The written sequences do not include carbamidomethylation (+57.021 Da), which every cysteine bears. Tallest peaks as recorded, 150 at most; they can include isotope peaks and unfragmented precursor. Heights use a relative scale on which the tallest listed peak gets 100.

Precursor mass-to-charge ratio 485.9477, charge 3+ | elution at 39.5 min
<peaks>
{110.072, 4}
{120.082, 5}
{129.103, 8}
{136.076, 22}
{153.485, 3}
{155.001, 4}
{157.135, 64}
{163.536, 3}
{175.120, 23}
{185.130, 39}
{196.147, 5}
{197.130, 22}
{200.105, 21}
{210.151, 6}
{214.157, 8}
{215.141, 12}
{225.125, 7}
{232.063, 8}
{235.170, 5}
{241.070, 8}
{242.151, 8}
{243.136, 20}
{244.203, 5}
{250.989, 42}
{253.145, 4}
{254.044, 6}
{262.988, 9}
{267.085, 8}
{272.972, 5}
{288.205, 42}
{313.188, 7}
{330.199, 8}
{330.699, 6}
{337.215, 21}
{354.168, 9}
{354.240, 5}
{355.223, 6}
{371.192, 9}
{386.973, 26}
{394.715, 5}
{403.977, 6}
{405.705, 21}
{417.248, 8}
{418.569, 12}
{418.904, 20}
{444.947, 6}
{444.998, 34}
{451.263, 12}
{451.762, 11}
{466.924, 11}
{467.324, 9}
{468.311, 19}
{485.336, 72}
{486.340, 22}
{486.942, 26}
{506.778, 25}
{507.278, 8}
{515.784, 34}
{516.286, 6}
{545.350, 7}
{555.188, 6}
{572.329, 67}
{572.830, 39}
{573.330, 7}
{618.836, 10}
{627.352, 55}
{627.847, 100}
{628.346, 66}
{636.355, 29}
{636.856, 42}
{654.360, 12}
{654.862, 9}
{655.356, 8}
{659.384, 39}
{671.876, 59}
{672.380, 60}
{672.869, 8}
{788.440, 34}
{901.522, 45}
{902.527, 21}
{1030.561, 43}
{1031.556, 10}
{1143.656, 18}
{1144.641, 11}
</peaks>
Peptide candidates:
* LAQLELENKELR - 99%
Calculated mass: 1454.8093 Da
Mass error: +8.2 ppm
Share of listed intensity explained: 66%
Backbone bonds with an ion: 11 of 11
Observed mass: 1454.821 Da
Peak assignments: 157.135: a2 | 175.120: y1 | 185.130: b2 | 200.105: int(AQ) | 214.157: int(QL-CO) | 215.141: int(LE-CO) | 225.125: int(LE-H2O) | 242.151: int(QL) | 243.136: int(LE) | 288.205: y2 | 313.188: b3 | 330.199: y5++ | 330.699: y5++ isotope | 371.192: int(QLE) | 394.715: y6++ | 417.248: y3 | 451.263: y7++ | 451.762: y7++ isotope | 506.778: y8-H2O++ | 507.278: y8-H2O++ isotope | 515.784: y8++ | 516.286: y8++ isotope | 545.350: y4 | 572.329: y9++ | 572.830: y9++ isotope | 573.330: y9++ 2nd isotope | 627.352: y10-H2O++ | 627.847: y10-NH3++ | 628.346: y10-NH3++ isotope | 636.355: y10++ | 636.856: y10++ isotope | 659.384: y5 | 671.876: y11++ | 672.380: y11++ isotope | 788.440: y6 | 901.522: y7 | 902.527: y7 isotope | 1030.561: y8 | 1031.556: y8 isotope | 1143.656: y9

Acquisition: Sample from Homo sapiens. The protein sample was treated with trypsin for digestion. Fragmentation technique: HCD.